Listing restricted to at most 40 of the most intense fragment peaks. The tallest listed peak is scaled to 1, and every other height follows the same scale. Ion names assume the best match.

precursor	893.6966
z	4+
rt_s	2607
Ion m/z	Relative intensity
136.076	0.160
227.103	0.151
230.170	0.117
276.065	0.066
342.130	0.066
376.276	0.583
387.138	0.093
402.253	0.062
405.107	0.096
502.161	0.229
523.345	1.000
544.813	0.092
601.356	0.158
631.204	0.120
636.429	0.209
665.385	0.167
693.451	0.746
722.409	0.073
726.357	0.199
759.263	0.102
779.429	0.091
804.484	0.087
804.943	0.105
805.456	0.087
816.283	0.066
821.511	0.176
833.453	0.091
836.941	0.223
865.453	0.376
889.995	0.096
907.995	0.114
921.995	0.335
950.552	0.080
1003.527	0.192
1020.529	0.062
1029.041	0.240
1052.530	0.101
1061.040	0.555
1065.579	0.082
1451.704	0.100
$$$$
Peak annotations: y1+ +K(+229.16) = 376.276 | y2+ +F = 523.345 | y3+ +L = 636.429 | y4+ +G = 693.451 | y5+ +Q = 821.511 | y6+ +E = 950.552 | y7+ +D = 1065.579 | y10+ +PEC(+57.02) = 1451.704 | y10++ = 726.357 | b6++ = 544.813 | b7++ +I = 601.356 | b8++ +Q = 665.385 | b9++ +N = 722.409 | b10++ +N = 779.429 | b11++ +D = 836.941 | b12++ +G = 865.453 | b13++ +L = 921.995 | b14++ +Y = 1003.527 | b15++ +D = 1061.040 | y5-NH3+ = 804.484 | b15-NH3++ = 1052.530 | int PE = 227.103 | int C(+57.02)D = 276.065 | int DPE = 342.130 | int EC(+57.02)D = 405.107 | int DPEC(+57.02) = 502.161 | int PEC(+57.02)DE = 631.204 | int PEC(+57.02)DEQ = 759.263 | Y immonium = 136.076 | cleaved tag = 230.170
Call: (+229.16)-M(+15.99)K(+229.16)PEGAIQNNDGLYDPEC(+57.02)DEQGLFK(+229.16)
P(correct): 0.99
Mods: a TMT 6/10/11-plex tag on the N-terminus, oxidation on M1, a TMT 6/10/11-plex tag on K2, carbamidomethylation on C18 and a TMT 6/10/11-plex tag on K25 | Chemical formula: C146[13C]12H246N35[15N]3O51S2 | Observed mass: 3570.757 Da

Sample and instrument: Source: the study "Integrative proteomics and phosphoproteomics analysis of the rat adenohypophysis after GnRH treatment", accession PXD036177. organism=Rattus norvegicus. The proteins had been digested by trypsin. How were the spectra acquired? On Q Exactive HF, using HCD.